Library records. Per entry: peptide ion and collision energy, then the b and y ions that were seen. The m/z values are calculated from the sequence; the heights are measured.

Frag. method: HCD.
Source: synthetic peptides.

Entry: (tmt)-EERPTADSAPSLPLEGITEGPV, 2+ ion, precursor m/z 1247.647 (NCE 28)
* mz:215.139 int:23 y2
* mz:272.160 int:19 y3
* mz:359.213 int:9 b1
* mz:401.203 int:6 y4
* mz:488.255 int:6 b2
* mz:502.251 int:18 y5
* mz:615.335 int:2 y6
* mz:644.357 int:8 b3
* mz:672.356 int:10 y7
* mz:685.841 int:2 b11++
* mz:742.383 int:9 b12++
* mz:790.910 int:4 b13++
* mz:801.399 int:7 y8
* mz:842.457 int:2 b5
* mz:847.452 int:7 b14++
* mz:911.973 int:38 b15++
* mz:913.494 int:4 b6
* mz:914.483 int:2 y9
* mz:940.484 int:25 b16++
* mz:997.026 int:46 b17++
* mz:1011.536 int:51 y10
* mz:1028.521 int:53 b7
* mz:1047.549 int:32 b18++
* mz:1112.071 int:100 b19++
* mz:1115.553 int:6 b8
* mz:1124.620 int:5 y11
* mz:1140.581 int:75 b20++
* mz:1186.590 int:36 b9
* mz:1189.108 int:7 b21++
* mz:1283.643 int:2 b10
* mz:1308.705 int:24 y13
* mz:1370.675 int:5 b11
* mz:1379.742 int:2 y14
* mz:1466.774 int:13 y15
* mz:1483.759 int:40 b12
* mz:1693.896 int:3 b14
* mz:1822.938 int:4 b15
* mz:1993.044 int:3 b17

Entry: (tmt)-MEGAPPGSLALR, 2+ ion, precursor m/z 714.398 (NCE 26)
* mz:175.119 int:39 y1
* mz:288.203 int:2 y2
* mz:361.211 int:35 b1
* mz:490.253 int:43 b2
* mz:547.275 int:15 b3
* mz:618.312 int:100 b4
* mz:810.483 int:85 y8
* mz:869.439 int:3 b7
* mz:881.520 int:7 y9
* mz:938.542 int:47 y10
* mz:956.471 int:12 b8
* mz:1067.584 int:34 y11
* mz:1069.555 int:10 b9
* mz:1140.592 int:19 b10
* mz:1253.676 int:24 b11

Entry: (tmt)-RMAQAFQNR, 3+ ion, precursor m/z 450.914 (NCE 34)
* mz:175.119 int:100 y1
* mz:193.639 int:12 b1++
* mz:282.648 int:17 y4++
* mz:289.162 int:11 y2
* mz:294.678 int:18 b3++
* mz:358.707 int:27 b4++
* mz:394.226 int:48 b5++
* mz:417.220 int:45 y3
* mz:467.760 int:61 b6++
* mz:531.789 int:56 b7++
* mz:564.289 int:77 y4
* mz:588.349 int:25 b3
* mz:588.811 int:58 b8++
* mz:635.326 int:61 y5

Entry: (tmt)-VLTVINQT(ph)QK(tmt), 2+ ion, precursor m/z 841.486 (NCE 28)
* mz:329.239 int:74 b1
* mz:376.276 int:79 y1
* mz:442.323 int:54 b2
* mz:504.334 int:100 y2
* mz:543.370 int:47 b3
* mz:642.439 int:66 b4
* mz:677.371 int:7 y9++
* mz:755.523 int:48 b5
* mz:869.566 int:25 b6
* mz:927.450 int:17 y5
* mz:997.624 int:22 b7
* mz:1040.534 int:15 y6
* mz:1240.650 int:11 y8
* mz:1353.734 int:13 y9

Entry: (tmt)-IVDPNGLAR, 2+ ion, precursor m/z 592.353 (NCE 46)
* mz:175.119 int:42 y1
* mz:246.156 int:5 y2
* mz:343.254 int:33 b1
* mz:416.262 int:6 y4
* mz:442.323 int:16 b2
* mz:530.305 int:3 y5
* mz:557.350 int:61 b3
* mz:627.357 int:100 y6
* mz:654.402 int:5 b4
* mz:768.445 int:4 b5
* mz:825.467 int:7 b6

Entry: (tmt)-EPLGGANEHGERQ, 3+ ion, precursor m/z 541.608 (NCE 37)
* mz:147.076 int:4 y1
* mz:303.178 int:11 y2
* mz:313.654 int:43 y5++
* mz:359.213 int:63 b1
* mz:378.175 int:5 y6++
* mz:432.220 int:8 y3
* mz:435.197 int:11 y7++
* mz:456.266 int:32 b2
* mz:470.715 int:6 y8++
* mz:489.242 int:100 y4
* mz:527.737 int:7 y10++
* mz:567.791 int:8 b9++
* mz:569.350 int:26 b3
* mz:584.279 int:4 y11++
* mz:596.301 int:3 b10++
* mz:626.300 int:55 y5
* mz:632.805 int:18 y12++
* mz:660.823 int:4 b11++
* mz:683.393 int:65 b5
* mz:754.430 int:40 b6
* mz:755.343 int:13 y6
* mz:868.473 int:23 b7
* mz:869.386 int:14 y7
* mz:940.423 int:2 y8
* mz:997.515 int:20 b8
* mz:1054.466 int:8 y10
* mz:1167.550 int:2 y11

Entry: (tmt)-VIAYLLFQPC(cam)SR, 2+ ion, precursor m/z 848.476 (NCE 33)
* mz:175.119 int:13 y1
* mz:262.151 int:5 y2
* mz:329.239 int:100 b1
* mz:442.323 int:56 b2
* mz:513.360 int:51 b3
* mz:519.234 int:30 y4
* mz:647.293 int:14 y5
* mz:676.423 int:34 b4
* mz:789.507 int:38 b5
* mz:794.361 int:26 y6
* mz:902.591 int:33 b6
* mz:907.445 int:25 y7
* mz:1020.530 int:21 y8
* mz:1049.660 int:12 b7
* mz:1177.718 int:15 b8
* mz:1183.593 int:21 y9
* mz:1254.630 int:29 y10
* mz:1367.714 int:38 y11

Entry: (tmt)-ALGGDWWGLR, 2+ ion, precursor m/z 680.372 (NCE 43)
* mz:175.119 int:65 y1
* mz:288.203 int:6 y2
* mz:301.207 int:59 b1
* mz:345.224 int:12 y3
* mz:414.291 int:19 b2
* mz:471.313 int:9 b3
* mz:528.334 int:8 b4
* mz:531.304 int:10 y4
* mz:643.361 int:100 b5
* mz:717.383 int:84 y5
* mz:829.441 int:21 b6
* mz:832.410 int:2 y6
* mz:889.432 int:2 y7
* mz:946.453 int:10 y8
* mz:1015.520 int:3 b7
* mz:1059.537 int:9 y9
* mz:1072.541 int:6 b8

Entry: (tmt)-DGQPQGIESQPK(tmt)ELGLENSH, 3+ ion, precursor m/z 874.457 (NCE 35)
* mz:156.077 int:100 y1
* mz:243.109 int:30 y2
* mz:345.197 int:23 b1
* mz:357.152 int:11 y3
* mz:402.219 int:13 b2
* mz:486.194 int:7 y4
* mz:530.277 int:96 b3
* mz:599.278 int:3 y5
* mz:627.330 int:3 b4
* mz:656.300 int:8 y6
* mz:676.872 int:7 y10++
* mz:755.389 int:18 b5
* mz:769.384 int:3 y7
* mz:812.410 int:32 b6
* mz:862.473 int:7 b12++
* mz:925.494 int:13 b7
* mz:926.994 int:14 b13++
* mz:983.536 int:5 b14++
* mz:1012.047 int:11 b15++
* mz:1054.537 int:12 b8
* mz:1068.589 int:3 b16++
* mz:1133.110 int:3 b17++
* mz:1141.569 int:6 b9
* mz:1190.131 int:3 b18++
* mz:1233.647 int:4 b19++
* mz:1269.627 int:9 b10
* mz:1352.737 int:8 y10

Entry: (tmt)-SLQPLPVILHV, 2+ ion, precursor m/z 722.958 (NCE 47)
* mz:255.145 int:31 y2
* mz:317.202 int:20 b1
* mz:368.229 int:2 y3
* mz:430.286 int:30 b2
* mz:558.345 int:100 b3
* mz:655.398 int:7 b4
* mz:768.482 int:25 b5
* mz:865.534 int:1 b6
* mz:964.603 int:5 b7

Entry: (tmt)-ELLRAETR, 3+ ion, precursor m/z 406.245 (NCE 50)
* mz:175.119 int:47 y1
* mz:276.167 int:40 y2
* mz:359.213 int:100 b1
* mz:371.245 int:4 b4++
* mz:405.209 int:5 y3
* mz:472.297 int:28 b2
* mz:476.246 int:13 y4
* mz:585.381 int:6 b3

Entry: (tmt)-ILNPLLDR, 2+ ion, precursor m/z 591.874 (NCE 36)
* mz:175.119 int:93 y1
* mz:290.146 int:5 y2
* mz:343.254 int:37 b1
* mz:403.230 int:4 y3
* mz:456.338 int:23 b2
* mz:516.314 int:1 y4
* mz:570.381 int:100 b3
* mz:613.367 int:21 y5
* mz:667.434 int:5 b4
* mz:727.410 int:15 y6
* mz:780.518 int:23 b5
* mz:840.494 int:34 y7
* mz:893.602 int:7 b6
* mz:1008.629 int:28 b7